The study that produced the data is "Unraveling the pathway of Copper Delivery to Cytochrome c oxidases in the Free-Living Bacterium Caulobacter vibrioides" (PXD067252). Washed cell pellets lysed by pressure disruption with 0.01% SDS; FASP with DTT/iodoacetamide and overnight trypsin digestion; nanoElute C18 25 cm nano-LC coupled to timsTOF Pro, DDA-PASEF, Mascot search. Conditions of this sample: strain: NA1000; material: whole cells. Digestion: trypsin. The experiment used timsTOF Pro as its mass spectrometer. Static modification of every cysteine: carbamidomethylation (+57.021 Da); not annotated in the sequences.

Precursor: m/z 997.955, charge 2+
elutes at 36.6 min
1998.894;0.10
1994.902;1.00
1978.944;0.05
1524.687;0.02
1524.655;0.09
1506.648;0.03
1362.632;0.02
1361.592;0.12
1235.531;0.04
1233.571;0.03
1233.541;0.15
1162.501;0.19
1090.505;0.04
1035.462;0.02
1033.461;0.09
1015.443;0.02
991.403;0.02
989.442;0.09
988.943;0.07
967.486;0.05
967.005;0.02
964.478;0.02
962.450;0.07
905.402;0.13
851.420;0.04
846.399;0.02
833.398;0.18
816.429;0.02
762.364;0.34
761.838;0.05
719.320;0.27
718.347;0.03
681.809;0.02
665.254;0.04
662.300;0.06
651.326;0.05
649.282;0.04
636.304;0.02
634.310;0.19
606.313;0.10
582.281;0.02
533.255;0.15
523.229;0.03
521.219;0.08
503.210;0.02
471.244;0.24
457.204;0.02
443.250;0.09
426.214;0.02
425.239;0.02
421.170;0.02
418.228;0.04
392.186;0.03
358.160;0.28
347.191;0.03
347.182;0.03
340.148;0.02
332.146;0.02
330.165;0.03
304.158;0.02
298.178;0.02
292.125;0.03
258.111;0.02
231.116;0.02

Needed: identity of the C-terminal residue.
Lysine [K].

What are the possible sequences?
LDEIYQAEQWGEDAEAK 0.99

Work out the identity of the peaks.
330.17 -> a3 | 340.15 -> b3-H2O | 347.19 -> y3 | 358.16 -> b3 | 418.23 -> y4 | 443.25 -> a4 | 457.20 -> int(QAEQ) | 471.24 -> b4 | 533.26 -> y5 | 606.31 -> a5 | 634.31 -> b5 | 662.30 -> y6 | 719.32 -> y7 | 762.36 -> b6 | 833.40 -> b7 | 905.40 -> y8 | 962.45 -> b8 | 988.94 -> prec-H2O^2 | 989.44 -> prec-NH3^2 | 1015.44 -> y9-H2O | 1033.46 -> y9 | 1090.51 -> b9 | 1162.50 -> y10 | 1233.54 -> y11 | 1361.59 -> y12 | 1506.65 -> y13-H2O | 1524.66 -> y13 | 1994.90 -> prec

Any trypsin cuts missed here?
It has none.

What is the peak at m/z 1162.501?
m/z: 1162.501 | Ion: y10 | Description: the last 10 residues (EQWGEDAEAK), charge 1+

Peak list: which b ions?
b3, b4, b5, b6, b7, b8 and b9.

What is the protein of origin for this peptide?
ATP12 family chaperone protein (CCNA_02056, A0A0H3C829), residues 203 to 219.